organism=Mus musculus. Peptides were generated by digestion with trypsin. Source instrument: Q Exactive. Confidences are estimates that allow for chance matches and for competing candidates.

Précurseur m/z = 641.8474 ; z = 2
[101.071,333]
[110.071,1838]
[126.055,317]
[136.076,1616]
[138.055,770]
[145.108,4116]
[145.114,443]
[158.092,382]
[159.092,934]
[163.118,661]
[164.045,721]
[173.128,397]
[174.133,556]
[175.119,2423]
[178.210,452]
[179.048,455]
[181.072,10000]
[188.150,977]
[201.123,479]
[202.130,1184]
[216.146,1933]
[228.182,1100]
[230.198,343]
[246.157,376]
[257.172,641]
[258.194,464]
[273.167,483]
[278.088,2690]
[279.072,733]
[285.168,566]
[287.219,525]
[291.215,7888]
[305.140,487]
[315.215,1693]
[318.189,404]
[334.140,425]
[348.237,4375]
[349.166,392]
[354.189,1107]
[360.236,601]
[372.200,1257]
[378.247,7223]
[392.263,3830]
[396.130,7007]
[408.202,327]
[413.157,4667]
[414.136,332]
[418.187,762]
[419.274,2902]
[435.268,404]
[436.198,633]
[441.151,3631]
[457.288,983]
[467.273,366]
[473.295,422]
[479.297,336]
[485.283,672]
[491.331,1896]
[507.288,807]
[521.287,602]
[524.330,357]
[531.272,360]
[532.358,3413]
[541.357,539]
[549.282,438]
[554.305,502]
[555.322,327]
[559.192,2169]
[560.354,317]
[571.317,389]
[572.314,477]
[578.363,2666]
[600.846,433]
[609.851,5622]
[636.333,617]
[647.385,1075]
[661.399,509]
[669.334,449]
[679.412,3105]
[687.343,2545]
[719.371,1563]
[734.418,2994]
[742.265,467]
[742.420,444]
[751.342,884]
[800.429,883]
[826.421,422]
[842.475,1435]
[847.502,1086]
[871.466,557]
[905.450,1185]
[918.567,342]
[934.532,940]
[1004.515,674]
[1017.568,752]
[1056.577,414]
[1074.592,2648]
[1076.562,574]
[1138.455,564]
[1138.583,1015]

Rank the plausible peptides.
[iTRAQ4plex]-GM[Oxidation]SISDLAGK[iTRAQ4plex] 99%

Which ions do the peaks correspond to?
145.108 whole tag | 202.130 b1 | 285.168 b2-CH4SO | 291.215 y1 | 348.237 y2 | 349.166 b2 | 372.200 b3-CH4SO | 408.202 a3 | 418.187 b3-H2O | 419.274 y3 | 436.198 b3 | 485.283 b4-CH4SO | 521.287 a4 | 531.272 b4-H2O | 532.358 y4 | 549.282 b4 | 572.314 b5-CH4SO | 609.851 p-CH4SO²⁺ | 647.385 y5 | 687.343 b6-CH4SO | 734.418 y6 | 751.342 b6 | 800.429 b7-CH4SO | 847.502 y7 | 871.466 b8-CH4SO | 934.532 y8 | 1017.568 y9-CH4SO